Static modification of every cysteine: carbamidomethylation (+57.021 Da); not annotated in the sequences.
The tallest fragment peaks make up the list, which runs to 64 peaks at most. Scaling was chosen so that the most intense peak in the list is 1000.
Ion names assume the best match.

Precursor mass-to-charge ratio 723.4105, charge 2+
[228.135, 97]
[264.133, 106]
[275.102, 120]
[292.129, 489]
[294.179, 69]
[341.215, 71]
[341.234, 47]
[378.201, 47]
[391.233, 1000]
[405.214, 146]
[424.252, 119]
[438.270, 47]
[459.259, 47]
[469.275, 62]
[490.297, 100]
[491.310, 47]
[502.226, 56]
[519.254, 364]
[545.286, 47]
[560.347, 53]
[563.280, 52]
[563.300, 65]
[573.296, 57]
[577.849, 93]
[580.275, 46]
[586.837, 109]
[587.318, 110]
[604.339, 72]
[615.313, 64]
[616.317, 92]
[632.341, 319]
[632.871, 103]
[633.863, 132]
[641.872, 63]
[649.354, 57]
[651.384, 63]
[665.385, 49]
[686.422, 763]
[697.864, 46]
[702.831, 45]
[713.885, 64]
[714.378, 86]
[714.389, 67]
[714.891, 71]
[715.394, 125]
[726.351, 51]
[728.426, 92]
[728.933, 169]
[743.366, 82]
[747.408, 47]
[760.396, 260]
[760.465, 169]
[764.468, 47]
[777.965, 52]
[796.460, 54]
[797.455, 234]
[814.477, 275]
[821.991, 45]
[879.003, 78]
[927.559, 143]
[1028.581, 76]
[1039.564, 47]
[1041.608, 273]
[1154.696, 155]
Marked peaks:
  294.179 y2 +FK
  391.233 y3 +P
  490.297 y4 +V
  686.422 y6 +PV
  814.477 y7 +Q
  927.559 y8 +I
  1041.608 y9 +N
  1154.696 y10 +I
  577.849 y10++
  641.872 y11++ +Q
  292.129 b2 +YQ
  405.214 b3 +I
  519.254 b4 +N
  632.341 b5 +I
  760.396 b6 +Q
  797.455 y7-NH3
  275.102 b2-NH3
  502.226 b4-NH3
  615.313 b5-NH3
  743.366 b6-NH3
  264.133 a2
  714.891 p-NH3++
  228.135 internal IN
  341.215 internal INI
  424.252 internal QPVV
  438.270 internal IQPV
  469.275 internal QINI
Proposed sequence: YQINIQPVVPFK (very high)
Molecular formula: C70H108N16O17
Theoretical neutral mass: 1444.8078 Da
Share of listed intensity explained: 68%
Backbone bonds with an ion: 9 of 11
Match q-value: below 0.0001
Protein match: Transporter (NU08_0749, A0A444W2H7)
Position in protein: 65-76
Neutral mass: 1444.806 Da
Residues whose order the peaks leave open: P7-V8, F11-K12

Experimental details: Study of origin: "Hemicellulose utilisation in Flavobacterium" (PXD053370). Species sampled: Flavobacterium sp. F52. Whole-cell proteomics of Flavobacterium strains grown on xyloglucan versus glucose as sole carbon source to identify the machinery for xyloglucan utilisation. Triplicate cultures were compared by label-free quantification, revealing an induced polysaccharide utilisation locus (XyGUL). Conditions of this sample: material: whole cells; medium: minimal A medium with glucose. Cleavage enzyme: trypsin. Measured on Orbitrap Fusion.